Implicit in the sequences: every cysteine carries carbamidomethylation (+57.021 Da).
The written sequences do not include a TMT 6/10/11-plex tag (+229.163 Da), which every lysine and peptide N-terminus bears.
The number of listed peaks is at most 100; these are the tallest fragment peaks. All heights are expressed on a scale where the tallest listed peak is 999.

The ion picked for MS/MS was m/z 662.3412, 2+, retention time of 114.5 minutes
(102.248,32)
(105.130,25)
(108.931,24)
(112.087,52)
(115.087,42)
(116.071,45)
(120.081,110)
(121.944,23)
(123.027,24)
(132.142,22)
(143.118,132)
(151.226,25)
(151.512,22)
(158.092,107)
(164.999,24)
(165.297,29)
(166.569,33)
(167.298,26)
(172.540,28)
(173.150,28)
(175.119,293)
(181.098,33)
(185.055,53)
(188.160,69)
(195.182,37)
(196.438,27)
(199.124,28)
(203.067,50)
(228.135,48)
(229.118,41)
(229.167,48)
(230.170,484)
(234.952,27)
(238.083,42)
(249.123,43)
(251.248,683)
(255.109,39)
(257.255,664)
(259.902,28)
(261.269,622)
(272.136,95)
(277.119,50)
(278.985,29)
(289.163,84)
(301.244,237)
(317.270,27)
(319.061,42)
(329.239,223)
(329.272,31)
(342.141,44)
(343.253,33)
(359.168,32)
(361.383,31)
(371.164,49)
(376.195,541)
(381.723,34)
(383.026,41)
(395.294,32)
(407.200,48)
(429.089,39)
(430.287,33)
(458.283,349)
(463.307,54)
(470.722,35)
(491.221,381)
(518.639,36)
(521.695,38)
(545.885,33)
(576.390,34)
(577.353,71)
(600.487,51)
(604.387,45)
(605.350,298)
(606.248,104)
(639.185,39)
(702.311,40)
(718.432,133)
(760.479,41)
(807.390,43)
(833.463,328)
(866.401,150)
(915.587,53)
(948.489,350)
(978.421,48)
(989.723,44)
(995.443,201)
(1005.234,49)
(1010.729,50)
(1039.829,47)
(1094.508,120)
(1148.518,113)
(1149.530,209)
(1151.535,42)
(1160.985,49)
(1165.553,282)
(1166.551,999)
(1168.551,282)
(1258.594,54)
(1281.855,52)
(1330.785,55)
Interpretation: VEFLDDSNR - secure
Molecular formula: C54[13C]4H91N14[15N]O20 | Share of listed intensity explained: 42% | Backbone bonds with an ion: 8 of 8 | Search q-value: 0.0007 | Precursor neutral mass: 1322.668 Da
Annotated peaks: 112.087 [Imm-R-17]; 120.081 [Imm-F]; 158.092 [y1-17]; 175.119 [y1]; 230.170 [intact tag]; 272.136 [y2-17]; 289.163 [y2]; 301.244 [a1]; 329.239 [b1]; 359.168 [y3-17]; 376.195 [y3]; 430.287 [a2]; 458.283 [b2]; 491.221 [y4]; 577.353 [a3]; 605.350 [b3]; 606.248 [y5]; 702.311 [y6-17]; 718.432 [b4]; 833.463 [b5]; 866.401 [y7]; 948.489 [b6]; 978.421 [y8-17]; 995.443 [y8]

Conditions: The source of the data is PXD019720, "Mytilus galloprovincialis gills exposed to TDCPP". Sample origin: Mytilus galloprovincialis. Conditions of this sample: run type: fraction series; material: gills; mixed conditions: control, solvent control (acetone) and TDCPP 10 µg/L at 7 and 28 days; extract: high pH reversed-phase peptide fraction; fraction: fraction 1. Enzymatic digestion was performed using trypsin. Measurements were performed with LTQ Orbitrap Elite as the instrument.